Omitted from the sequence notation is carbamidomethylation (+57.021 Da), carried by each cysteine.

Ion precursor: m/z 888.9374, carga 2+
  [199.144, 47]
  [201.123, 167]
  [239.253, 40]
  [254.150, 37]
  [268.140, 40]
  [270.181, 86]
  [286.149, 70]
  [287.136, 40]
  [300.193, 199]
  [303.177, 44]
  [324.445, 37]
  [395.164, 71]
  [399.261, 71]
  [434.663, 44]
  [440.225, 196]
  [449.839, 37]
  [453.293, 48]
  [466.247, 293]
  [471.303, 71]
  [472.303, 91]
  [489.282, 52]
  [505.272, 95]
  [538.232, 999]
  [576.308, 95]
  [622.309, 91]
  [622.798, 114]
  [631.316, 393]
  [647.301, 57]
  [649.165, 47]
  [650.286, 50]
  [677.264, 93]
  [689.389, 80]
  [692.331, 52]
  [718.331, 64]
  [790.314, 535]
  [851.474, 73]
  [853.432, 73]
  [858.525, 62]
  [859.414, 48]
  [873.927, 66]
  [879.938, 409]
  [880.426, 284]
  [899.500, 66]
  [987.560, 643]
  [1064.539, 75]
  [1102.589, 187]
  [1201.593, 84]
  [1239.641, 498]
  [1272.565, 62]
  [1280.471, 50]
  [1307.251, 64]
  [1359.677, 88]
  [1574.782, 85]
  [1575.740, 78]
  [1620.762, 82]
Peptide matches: {"AVVMDHDANIISVSQR with a sodium ion in place of a proton (+21.982 Da) (unlocalised)": "fairly confident, 90%"}
What each peak is: internal-VV = 199.144; internal-IS = 201.123; b3 = 270.181; y2-NH3 = 286.149; internal-ISV = 300.193; y2 = 303.177; y4 = 489.282; b5 = 538.232; y5 = 576.308; y6 = 689.389; b7 = 790.314; y15++ = 853.432; p-H2O++ = 879.938; p-NH3++ = 880.426; y8-NH3 = 899.500; y9 = 987.560; y10 = 1102.589; y11 = 1239.641

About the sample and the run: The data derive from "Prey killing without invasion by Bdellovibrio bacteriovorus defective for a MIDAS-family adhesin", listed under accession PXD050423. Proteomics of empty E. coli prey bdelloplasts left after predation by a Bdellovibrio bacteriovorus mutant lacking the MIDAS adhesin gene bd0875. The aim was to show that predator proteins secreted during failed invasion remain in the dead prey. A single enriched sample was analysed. Digestion protease: trypsin. Measured on Q Exactive (HCD).